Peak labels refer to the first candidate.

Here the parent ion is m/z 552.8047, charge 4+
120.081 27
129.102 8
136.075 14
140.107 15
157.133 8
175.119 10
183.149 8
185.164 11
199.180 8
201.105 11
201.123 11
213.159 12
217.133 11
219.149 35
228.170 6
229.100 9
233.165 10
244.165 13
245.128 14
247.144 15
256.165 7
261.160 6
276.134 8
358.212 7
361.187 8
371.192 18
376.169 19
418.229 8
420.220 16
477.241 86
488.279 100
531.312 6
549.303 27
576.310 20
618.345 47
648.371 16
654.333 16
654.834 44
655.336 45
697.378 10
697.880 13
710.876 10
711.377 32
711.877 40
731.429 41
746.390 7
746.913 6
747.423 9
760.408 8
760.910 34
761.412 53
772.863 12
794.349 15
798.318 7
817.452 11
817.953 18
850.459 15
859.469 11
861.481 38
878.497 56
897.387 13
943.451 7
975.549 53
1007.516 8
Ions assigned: 175.119 y1, 371.192 b3, 420.220 y4, 477.241 y5, 576.310 y6, 654.333 b11^2, 710.876 b12^2, 760.408 b13^2
Best match: DAK[Propionyl]LDKSQIHDIVLVGGSTR
Certainty: speculative, 35%
Measured neutral mass: 2207.190 Da

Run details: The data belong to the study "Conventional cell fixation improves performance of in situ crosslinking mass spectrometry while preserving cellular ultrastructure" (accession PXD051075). The study's record names Escherichia coli and Homo sapiens. Sample conditions: strain: A549; material: cells; treatment: 4% formaldehyde fixation; dose: 1 mM labeling reagent; time: 30 min labeling; medium: Ham's F-12K with 10% FBS. The digest was prepared with trypsin. The fragmentation method was HCD, and the measurements were made on Orbitrap Eclipse.